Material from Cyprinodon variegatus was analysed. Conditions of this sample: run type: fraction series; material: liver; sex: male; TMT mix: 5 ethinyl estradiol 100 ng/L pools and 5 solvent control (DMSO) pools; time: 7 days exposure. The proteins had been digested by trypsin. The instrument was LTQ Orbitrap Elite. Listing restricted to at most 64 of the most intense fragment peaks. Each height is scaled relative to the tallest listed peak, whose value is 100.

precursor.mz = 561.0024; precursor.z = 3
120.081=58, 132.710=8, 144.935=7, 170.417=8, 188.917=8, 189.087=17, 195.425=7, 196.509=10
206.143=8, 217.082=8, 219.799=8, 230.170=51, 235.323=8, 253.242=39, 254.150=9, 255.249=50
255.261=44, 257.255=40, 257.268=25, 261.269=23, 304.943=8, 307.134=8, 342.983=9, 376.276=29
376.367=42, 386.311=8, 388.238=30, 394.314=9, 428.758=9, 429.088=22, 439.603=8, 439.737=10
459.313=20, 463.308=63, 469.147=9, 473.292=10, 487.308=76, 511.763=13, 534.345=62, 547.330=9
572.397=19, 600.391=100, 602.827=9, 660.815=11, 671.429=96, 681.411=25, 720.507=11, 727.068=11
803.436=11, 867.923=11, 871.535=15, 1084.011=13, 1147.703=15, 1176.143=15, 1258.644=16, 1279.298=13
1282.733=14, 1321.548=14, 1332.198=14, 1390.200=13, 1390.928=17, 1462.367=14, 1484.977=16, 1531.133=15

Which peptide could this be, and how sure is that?
(tmt)-ASVLALSEFASK(tmt)
Reliability: 0.99
Lower-ranked matches: none

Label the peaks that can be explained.
120.08 imm F | 189.09 int(SE-CO) | 217.08 int(SE) | 230.17 intact tag | 376.28 y1 | 388.24 b2 | 459.31 a3 | 463.31 y2 | 487.31 b3 | 534.35 y3 | 572.40 a4 | 600.39 b4 | 671.43 b5 | 681.41 y4

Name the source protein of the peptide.
Fat storage inducing transmembrane protein 2 (A0A3Q2DXX7), residues 122 to 133.